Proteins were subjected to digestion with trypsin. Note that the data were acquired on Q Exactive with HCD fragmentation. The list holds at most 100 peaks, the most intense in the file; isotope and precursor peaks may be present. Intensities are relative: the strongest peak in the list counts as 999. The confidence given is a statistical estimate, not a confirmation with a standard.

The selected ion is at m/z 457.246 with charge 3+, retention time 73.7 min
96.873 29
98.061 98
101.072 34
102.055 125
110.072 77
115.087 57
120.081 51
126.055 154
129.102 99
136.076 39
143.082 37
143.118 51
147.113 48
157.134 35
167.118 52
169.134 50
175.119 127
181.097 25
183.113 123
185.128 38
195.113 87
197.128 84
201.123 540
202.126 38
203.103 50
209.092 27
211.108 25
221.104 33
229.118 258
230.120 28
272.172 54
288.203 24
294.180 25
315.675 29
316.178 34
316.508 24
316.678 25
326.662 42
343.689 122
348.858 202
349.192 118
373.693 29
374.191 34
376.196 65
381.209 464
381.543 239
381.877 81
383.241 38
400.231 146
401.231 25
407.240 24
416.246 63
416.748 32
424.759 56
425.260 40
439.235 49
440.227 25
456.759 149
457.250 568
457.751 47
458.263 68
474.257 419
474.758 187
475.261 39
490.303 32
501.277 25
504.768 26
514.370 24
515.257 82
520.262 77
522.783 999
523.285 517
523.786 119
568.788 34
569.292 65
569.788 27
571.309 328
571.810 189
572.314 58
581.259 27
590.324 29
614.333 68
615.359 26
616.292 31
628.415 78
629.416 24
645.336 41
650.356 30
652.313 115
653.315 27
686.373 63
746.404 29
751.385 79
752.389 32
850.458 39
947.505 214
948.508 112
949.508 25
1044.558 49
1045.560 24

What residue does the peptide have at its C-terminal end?
The residue is arginine (R).

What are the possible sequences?
VEPPPVVHDQPR [0.99]

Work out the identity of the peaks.
y1 at 175.119 | y2 at 272.172 | y3 at 400.231 | y4 at 515.257 | y5 at 652.313 | y5(2+) at 326.662 | y6 at 751.385 | y6(2+) at 376.196 | y7 at 850.458 | y8 at 947.505 | y8(2+) at 474.257 | y9 at 1044.558 | y9(2+) at 522.783 | y9(3+) at 348.858 | y10(2+) at 571.309 | y10(3+) at 381.209 | b2 at 229.118 | b2-H2O at 211.108 | a2 at 201.123 | PP-CO internal at 167.118 | PV-CO internal at 169.134 | PP internal at 195.113 | PV internal at 197.128 | PPV internal at 294.180 | PPPVV internal at 490.303 | PPVVHD internal at 645.336 | imm(Q) at 101.072 | imm(E) at 102.055 | imm(H) at 110.072 | a2+i at 202.126 | b2+i at 230.120 | y9(3+)+i at 349.192 | y10(3+)+i at 381.543 | y10(3+)+2i at 381.877 | y3+i at 401.231 | y8(2+)+i at 474.758 | y8(2+)+2i at 475.261 | y9(2+)+i at 523.285 | y9(2+)+2i at 523.786 | y10(2+)+i at 571.810 | y10(2+)+2i at 572.314 | y5+i at 653.315 | y6+i at 752.389 | y8+i at 948.508 | y8+2i at 949.508 | y9+i at 1045.560